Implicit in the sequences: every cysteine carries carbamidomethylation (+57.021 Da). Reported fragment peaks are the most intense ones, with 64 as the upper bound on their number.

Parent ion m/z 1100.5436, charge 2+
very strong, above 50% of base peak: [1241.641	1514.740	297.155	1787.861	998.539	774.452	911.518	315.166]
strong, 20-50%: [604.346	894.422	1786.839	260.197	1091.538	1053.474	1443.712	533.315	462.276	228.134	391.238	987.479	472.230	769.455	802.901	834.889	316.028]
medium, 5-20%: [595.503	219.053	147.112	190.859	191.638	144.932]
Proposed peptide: INSVGSQASDGWSHGIAAAMLK (confidence 99%)
Modifications: none; Chemical formula: C94H150N28O31S; Precursor error: -0.7 ppm; Matched intensity: 71%; Bonds covered: 15 of 21; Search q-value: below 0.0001; Protein's organism: Bdellovibrio bacteriovorus; Observed mass: 2199.073 Da
Peak assignments: y1 147.112; b2 228.134; y2 260.197; b3-18 297.155; b3 315.166; y3 391.238; y4 462.276; y5 533.315; y6 604.346; y8 774.452; y9 911.518; y10 998.539; prec-18(2+) 1091.538; y12 1241.641; y14 1443.712; y15 1514.740; y18 1786.839

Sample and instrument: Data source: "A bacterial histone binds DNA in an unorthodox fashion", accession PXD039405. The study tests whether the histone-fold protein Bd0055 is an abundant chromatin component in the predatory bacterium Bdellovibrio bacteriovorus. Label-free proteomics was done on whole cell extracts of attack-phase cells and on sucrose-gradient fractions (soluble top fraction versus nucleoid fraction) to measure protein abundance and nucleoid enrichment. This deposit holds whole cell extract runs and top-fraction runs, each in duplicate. Sample conditions: organism: Bdellovibrio bacteriovorus; material: cells; extract: whole cell extract; method: Q Exactive, HCD, 120 min gradient. Protein cleavage by trypsin. Precursor fragmentation: HCD.